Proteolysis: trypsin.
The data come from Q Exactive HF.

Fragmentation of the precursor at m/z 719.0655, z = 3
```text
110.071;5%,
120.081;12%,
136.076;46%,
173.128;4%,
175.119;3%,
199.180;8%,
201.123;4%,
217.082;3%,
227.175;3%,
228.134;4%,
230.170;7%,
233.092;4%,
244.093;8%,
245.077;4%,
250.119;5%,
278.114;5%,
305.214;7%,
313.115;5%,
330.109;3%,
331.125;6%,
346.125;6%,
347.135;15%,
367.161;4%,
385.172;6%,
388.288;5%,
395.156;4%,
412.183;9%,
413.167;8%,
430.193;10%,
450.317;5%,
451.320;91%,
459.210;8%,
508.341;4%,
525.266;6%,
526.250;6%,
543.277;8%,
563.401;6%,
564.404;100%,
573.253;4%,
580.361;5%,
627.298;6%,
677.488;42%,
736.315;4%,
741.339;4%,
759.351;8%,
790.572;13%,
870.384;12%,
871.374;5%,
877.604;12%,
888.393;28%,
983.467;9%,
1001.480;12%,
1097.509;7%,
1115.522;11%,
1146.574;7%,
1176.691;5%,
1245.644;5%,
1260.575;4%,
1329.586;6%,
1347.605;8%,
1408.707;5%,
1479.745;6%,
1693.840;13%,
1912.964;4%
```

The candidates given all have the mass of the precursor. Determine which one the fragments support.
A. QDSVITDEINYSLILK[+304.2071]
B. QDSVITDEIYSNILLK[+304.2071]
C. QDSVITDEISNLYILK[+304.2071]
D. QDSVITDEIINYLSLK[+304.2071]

A, sequence QDSVITDEINYSLILK[+304.2071].

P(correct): 99%
Marked peaks:
imm Y	136.076
int(SL-CO)	173.128
int(LI-CO)	199.180
int(SL)	201.123
int(TD)	217.082
int(LI)	227.175
int(IN)	228.134
b2	244.093
int(DE)	245.077
int(NY-CO)	250.119
int(NY)	278.114
cleaved tag	305.214
b3-H2O	313.115
b3	331.125
int(TDE)	346.125
b4-H2O	412.183
b4-NH3	413.167
b4	430.193
y1	451.320
int(ITDE)	459.210
b5-H2O	525.266
b5-NH3	526.250
b5	543.277
y2	564.404
b6-NH3	627.298
y3	677.488
b7-H2O	741.339
b7	759.351
y4	790.572
b8-H2O	870.384
b8-NH3	871.374
y5	877.604
b8	888.393
b9-H2O	983.467
b9	1001.480
b10-H2O	1097.509
b10	1115.522
b11-H2O	1260.575
b12-H2O	1347.605